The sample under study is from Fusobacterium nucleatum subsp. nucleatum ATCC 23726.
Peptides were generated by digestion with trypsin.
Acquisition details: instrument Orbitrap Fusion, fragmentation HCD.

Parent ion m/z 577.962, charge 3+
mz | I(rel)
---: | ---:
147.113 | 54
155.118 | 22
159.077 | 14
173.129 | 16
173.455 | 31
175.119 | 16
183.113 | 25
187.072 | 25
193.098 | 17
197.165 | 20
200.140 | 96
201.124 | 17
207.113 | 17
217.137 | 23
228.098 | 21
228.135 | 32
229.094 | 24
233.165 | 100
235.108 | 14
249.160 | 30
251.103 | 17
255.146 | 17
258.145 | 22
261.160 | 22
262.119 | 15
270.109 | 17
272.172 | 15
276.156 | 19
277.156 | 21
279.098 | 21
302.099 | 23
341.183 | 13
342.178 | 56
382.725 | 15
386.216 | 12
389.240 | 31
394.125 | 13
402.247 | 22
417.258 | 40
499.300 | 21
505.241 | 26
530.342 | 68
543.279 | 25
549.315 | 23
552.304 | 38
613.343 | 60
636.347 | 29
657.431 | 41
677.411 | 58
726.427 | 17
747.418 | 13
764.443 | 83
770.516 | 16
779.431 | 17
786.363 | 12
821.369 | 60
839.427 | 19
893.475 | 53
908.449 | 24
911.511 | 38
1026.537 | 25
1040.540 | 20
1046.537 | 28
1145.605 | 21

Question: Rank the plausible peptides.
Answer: KIGEDYDFSFLNRK
Confidence in the match: 0.99

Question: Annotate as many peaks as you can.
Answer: 147.113 y1, 302.099 int(GED), 382.725 y6^2+, 394.125 int(DYD), 417.258 y3, 530.342 y4, 543.279 b5, 677.411 y5, 747.418 y6-NH3, 764.443 y6, 821.369 b7, 911.511 y7, 1026.537 y8
Apparently also in the isolation window: KNDVLGPDYLNLNPR (3+), giving 175.119 y1, 272.172 y2, 386.216 y3, 499.300 y4, 613.343 y5, 726.427 y6, 839.427 b8